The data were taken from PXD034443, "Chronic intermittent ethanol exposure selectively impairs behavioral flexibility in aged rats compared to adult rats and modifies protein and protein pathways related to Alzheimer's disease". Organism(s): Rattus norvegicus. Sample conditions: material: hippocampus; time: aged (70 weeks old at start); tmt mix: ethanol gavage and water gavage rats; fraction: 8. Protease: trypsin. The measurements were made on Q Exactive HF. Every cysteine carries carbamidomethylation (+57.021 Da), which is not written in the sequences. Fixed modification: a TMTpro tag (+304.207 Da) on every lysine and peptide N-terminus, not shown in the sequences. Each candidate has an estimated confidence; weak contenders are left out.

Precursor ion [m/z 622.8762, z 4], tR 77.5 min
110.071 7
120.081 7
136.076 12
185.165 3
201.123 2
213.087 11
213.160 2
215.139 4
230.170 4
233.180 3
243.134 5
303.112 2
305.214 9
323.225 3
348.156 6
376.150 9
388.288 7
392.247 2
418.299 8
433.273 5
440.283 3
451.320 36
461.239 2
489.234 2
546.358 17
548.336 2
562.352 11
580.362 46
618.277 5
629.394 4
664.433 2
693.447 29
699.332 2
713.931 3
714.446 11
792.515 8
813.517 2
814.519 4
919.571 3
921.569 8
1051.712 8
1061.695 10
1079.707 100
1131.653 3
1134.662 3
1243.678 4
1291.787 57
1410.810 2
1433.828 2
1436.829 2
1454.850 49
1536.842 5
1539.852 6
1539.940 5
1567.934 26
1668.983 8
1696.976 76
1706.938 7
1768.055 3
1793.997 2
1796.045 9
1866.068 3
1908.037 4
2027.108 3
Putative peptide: LQTKPDYLEVLEK [99%]
Molecular formula: C96[13C]21H193N19[15N]6O32
Calculated monoisotopic mass: 2487.4770 Da
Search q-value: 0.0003
Organism: Rattus norvegicus
Precursor neutral mass: 2487.476 Da
Residues whose order the peaks leave open: T3-K4, P5-D6
Peak labels: imm(Y) 136.076, int VL-CO 185.165, int PD 213.087, int VL 213.160, int LE-CO 215.139, int LE 243.134, intact tag 305.214, int PDY 376.150, b1 418.299, y1 451.320, int PDYL 489.234, b2 546.358, y2-H2O 562.352, y2 580.362, int PDYLE 618.277, b3-H2O 629.394, y3 693.447, y4 792.515, a4 1051.712, b4-H2O 1061.695, b4 1079.707, b6 1291.787, b7-H2O 1436.829, b7 1454.850, a8 1539.940, b8 1567.934, a9 1668.983, b9 1696.976, a10 1768.055, b10 1796.045